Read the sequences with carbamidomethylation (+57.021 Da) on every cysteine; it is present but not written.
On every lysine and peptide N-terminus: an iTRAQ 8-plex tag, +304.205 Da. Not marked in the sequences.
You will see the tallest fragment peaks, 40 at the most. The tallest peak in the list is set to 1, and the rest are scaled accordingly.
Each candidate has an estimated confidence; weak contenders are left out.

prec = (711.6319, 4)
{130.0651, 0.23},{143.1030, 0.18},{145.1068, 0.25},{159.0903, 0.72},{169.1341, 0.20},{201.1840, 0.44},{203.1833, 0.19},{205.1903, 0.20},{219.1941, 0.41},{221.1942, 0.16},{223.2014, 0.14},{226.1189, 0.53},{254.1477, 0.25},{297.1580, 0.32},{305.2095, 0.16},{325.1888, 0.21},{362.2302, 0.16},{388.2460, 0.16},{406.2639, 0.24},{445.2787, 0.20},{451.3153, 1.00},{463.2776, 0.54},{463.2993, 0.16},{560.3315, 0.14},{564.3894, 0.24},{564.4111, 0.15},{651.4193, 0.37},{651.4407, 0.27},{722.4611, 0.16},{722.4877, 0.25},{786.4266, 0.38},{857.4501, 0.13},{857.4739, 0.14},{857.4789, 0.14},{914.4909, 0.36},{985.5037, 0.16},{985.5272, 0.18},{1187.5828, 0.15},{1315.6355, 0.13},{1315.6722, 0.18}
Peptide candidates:
  TGPPEAGASDQPQAPVGAWASIK - 99%
Modifications: only the fixed ones
Share of listed intensity explained: 59%
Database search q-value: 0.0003
From protein: A kinase-anchoring proteins AKAP-5 and AKAP-12 calmodulin (CaM)-binding domain-containing protein (AKAP5, A0ABI8A566)
Organism: Felis catus
Peak labels:
y1 451.3153
immonium W 159.0903
b2 463.2776
internal QP 226.1189
b5 786.4266
b7 914.4909
internal PQA 297.1580
y3 651.4407
internal PVG 254.1477
b1 406.2639
internal APVG 325.1888
b2-H2O 445.2787
b8 985.5272
y4 722.4611
intact tag 305.2095
y2 564.4111
b10 1187.5828
b3 560.3315
b6 857.4739
b11 1315.6355

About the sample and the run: The analysed material came from Felis catus. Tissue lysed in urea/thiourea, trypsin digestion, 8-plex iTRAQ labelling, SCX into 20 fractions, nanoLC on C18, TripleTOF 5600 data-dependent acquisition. Recorded for this sample: time: 7 days post-infection. Proteolytic enzyme: trypsin. Acquisition was done on TripleTOF 5600.